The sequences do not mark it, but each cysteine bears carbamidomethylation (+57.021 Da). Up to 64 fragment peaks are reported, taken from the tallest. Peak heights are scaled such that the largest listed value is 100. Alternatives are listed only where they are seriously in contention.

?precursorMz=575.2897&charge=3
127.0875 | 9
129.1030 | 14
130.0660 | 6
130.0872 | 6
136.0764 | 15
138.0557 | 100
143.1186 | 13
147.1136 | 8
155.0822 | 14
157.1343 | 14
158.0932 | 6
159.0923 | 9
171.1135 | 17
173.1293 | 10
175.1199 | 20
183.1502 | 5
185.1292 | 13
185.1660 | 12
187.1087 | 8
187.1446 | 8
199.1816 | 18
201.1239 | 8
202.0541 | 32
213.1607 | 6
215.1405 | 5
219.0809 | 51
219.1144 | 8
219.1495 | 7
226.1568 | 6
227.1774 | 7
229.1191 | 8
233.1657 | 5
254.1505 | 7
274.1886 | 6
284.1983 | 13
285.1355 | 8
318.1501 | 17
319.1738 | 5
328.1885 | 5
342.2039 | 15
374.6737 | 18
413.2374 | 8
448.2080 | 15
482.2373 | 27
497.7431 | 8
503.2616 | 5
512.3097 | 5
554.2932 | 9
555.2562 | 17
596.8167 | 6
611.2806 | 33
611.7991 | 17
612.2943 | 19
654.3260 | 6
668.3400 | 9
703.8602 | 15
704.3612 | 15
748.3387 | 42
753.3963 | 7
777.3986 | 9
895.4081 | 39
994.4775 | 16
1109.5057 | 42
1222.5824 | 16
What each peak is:
y1: 175.1199
y3: 319.1738
y4: 482.2373
y5: 611.2806
y6: 748.3387
y6 2+: 374.6737
y7: 895.4081
y7 2+: 448.2080
y8: 994.4775
y8 2+: 497.7431
y9: 1109.5057
y9 2+: 555.2562
y10: 1222.5824
y10 2+: 611.7991
y11 2+: 668.3400
y12 2+: 703.8602
y13 2+: 753.3963
b2: 219.0809
b3: 318.1501
y1-NH3: 158.0932
b2-CH4SO: 155.0822
b3-CH4SO: 254.1505
internal VA-CO: 143.1186
internal AL-CO: 157.1343
internal VA: 171.1135
internal AL: 185.1292
internal LI-CO: 199.1816
internal ID-CO: 201.1239
internal LI: 227.1774
internal ID: 229.1191
internal VAL: 284.1983
internal FH: 285.1355
internal IDV: 328.1885
internal LID: 342.2039
Imm-Y: 136.0764
y12 2+ 13C: 704.3612
First choice: AM(ox)VALIDVFHQ(deam)YSGR
Probability: 0.99
Modified residues: oxidation on M2 and deamidation on Q11
Monoisotopic mass: 1722.8399 Da
Precursor mass error: +4.2 ppm
Source protein: Protein S100-B (S100B, P04271)
Location: 7-21
Organism: Homo sapiens
Measured neutral mass: 1722.847 Da
Stretches of unproven order: A1-M2, S13-G14

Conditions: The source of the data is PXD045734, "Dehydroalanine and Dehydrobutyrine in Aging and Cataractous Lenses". Species: Homo sapiens. Recorded for this sample: material: lens fiber cells; extract: urea-insoluble fraction. The enzyme used for digestion was trypsin. Instrument and fragmentation method: Q Exactive, HCD.